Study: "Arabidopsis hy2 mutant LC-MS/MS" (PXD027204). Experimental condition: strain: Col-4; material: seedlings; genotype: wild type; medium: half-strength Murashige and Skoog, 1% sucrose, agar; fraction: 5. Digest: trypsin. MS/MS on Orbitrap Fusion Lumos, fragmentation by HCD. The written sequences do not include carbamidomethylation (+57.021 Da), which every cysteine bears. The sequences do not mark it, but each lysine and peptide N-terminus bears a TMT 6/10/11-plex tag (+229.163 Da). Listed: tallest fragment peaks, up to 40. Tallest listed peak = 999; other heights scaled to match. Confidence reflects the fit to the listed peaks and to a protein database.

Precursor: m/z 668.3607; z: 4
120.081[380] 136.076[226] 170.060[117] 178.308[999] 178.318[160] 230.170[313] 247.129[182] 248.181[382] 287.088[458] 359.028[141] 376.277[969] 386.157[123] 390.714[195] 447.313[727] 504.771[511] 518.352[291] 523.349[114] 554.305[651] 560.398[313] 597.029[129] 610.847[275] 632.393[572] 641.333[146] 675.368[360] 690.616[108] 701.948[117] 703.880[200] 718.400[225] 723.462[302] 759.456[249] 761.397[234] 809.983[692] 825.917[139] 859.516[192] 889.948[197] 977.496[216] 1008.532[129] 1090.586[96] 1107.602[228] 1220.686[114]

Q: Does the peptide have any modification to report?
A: Yes. Modification list: deamidation on N12.

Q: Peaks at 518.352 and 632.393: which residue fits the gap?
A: The distance between the peaks is 114.041, which fits the residue mass of asparagine (N), 114.043.

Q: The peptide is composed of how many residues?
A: Residue count: 20.

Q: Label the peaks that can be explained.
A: y1 +K at 376.277; y2 +A at 447.313; y3 +A at 518.352; y4 +N at 632.393; b5^2+ at 390.714; b7 +ID at 1008.532; b7^2+ at 504.771; b8 +V at 1107.602; b8^2+ at 554.305; b9 +L at 1220.686; b9^2+ at 610.847; b10^2+ +E at 675.368; b11^2+ +G at 703.880; b12^2+ +N[Deamidated] at 761.397; b13^2+ +E at 825.917; b14^2+ +Q at 889.948; F immonium at 120.081; intact tag at 230.170

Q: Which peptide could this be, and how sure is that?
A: LGEHNIDVLEGN[Deamidated]EQFINAAK
Probability: 0.98
Could also be: none found

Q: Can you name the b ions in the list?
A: b5, b7, b8, b9, b10, b11, b12, b13 and b14.

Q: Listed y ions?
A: y1, y2, y3 and y4.

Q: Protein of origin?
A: Trypsin (P00761, Sus scrofa), residues 58 to 77.

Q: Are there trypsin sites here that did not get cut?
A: None were missed.